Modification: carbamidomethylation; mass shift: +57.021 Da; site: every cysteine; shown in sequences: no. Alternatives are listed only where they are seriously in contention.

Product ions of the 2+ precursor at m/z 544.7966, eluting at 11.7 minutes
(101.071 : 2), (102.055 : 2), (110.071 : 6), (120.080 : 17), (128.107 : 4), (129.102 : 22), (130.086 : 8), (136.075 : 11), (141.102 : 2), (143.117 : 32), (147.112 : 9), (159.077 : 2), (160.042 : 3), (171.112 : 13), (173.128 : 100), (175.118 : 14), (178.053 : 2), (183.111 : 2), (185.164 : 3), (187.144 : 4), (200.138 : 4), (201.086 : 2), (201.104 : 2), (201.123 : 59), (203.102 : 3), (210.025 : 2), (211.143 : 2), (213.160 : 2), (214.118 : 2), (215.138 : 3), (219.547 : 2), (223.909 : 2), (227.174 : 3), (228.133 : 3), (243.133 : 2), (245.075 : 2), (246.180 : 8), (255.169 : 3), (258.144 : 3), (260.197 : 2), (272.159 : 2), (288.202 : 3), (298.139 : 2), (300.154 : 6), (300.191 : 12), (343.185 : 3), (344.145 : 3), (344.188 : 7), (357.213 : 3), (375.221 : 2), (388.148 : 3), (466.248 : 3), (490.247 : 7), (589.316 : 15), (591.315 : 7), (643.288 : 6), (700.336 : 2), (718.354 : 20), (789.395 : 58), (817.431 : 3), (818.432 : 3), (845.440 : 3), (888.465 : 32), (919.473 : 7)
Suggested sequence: SLVAEVDEVK
How sure: near certain, 99%
Mods: none
Error: +2.3 ppm
Organism: Dictyostelium discoideum
Precursor neutral mass: 1087.579 Da
Stretches of unproven order: S1-L2
Matched peaks:
102.055	imm E
129.102	y1-H2O
130.086	y1-NH3
143.117	VA-CO internal
147.112	y1
171.112	VA internal
173.128	a2
183.111	b2-H2O
185.164	LV-CO internal
201.086	AE internal
201.123	b2
213.160	LV internal
245.075	DE internal
246.180	y2
300.154	VAE internal
300.191	b3
344.145	EVD internal
357.213	y3-H2O
375.221	y3
490.247	y4
589.316	y5
718.354	y6
789.395	y7
888.465	y8

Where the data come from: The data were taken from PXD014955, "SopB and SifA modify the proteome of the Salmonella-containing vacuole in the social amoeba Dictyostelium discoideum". The study covers Dictyostelium discoideum and Salmonella enterica subsp. enterica serovar Typhimurium str. 14028S. Experimental condition: fraction: gel slice 1. Protease for the digest: trypsin. Mass spectrometer Q Exactive, fragmentation HCD.